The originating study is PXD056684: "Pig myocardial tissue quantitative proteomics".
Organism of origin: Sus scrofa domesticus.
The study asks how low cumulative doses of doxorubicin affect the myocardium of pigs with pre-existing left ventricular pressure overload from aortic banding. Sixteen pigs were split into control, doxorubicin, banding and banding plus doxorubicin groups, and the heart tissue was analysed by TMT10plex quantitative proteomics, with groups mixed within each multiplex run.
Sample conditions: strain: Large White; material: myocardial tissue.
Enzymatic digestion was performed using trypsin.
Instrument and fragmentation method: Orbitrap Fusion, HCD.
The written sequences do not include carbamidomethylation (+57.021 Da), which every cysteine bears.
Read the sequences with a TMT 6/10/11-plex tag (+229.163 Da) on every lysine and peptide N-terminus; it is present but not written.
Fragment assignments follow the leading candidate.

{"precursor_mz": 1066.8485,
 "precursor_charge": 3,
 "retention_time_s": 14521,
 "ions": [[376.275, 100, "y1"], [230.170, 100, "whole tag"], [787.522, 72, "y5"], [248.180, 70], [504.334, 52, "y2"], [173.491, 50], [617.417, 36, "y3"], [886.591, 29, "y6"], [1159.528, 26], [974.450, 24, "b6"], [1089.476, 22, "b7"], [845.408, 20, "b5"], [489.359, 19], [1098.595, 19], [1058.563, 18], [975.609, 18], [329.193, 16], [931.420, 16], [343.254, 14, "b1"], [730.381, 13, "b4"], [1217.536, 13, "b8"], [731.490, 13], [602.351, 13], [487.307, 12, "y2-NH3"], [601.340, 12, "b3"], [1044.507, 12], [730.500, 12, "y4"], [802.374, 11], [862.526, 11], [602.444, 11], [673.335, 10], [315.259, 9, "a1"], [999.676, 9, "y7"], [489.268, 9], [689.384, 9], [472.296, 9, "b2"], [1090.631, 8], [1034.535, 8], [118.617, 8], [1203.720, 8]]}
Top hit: LEEEDEDQEDGESGCTFLVGLIQK
Confidence in the match: confident
PTMs: only the fixed ones
Elemental formula: C130[13C]8H218N30[15N]2O52S
Calculated monoisotopic mass: 3197.5328 Da
Intensity explained: 59%
Cleavages seen: 15 of 23
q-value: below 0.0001
Order taken from the database: E9-F17
Another precursor seems to contribute: GAGEEEEIDIMELLK (2+), giving y2 at 489.359 | y3 at 602.444 | b5 at 673.335 | y4 at 731.490 | b6 at 802.374 | y5 at 862.526 | b7 at 931.420 | y6 at 975.609 | b8 at 1044.507 | y7 at 1090.631 | b9 at 1159.528 | y8 at 1203.720